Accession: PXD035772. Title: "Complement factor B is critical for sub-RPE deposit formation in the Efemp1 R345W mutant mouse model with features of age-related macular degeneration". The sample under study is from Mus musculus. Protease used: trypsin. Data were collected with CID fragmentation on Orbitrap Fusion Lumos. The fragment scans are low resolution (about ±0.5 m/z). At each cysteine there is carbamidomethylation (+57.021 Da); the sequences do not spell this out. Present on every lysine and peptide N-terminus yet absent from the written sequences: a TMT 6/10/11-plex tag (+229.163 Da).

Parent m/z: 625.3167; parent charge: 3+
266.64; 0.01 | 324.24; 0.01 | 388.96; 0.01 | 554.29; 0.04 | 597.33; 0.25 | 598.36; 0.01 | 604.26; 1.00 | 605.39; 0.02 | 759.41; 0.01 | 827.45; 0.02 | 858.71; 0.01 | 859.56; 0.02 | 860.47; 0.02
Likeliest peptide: EM(ox)TYQAEEDRK - fairly high, 90%
Mods: oxidation on M2 | Chemical formula: C73[13C]8H130N18[15N]2O28S | Monoisotopic mass: 1872.9293 Da | Precursor mass error: -0.6 ppm | Backbone bonds with an ion: 0 of 10 | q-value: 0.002 | Observed mass: 1872.928 Da | Order not shown by the fragments: E1-K11
Peak labels: none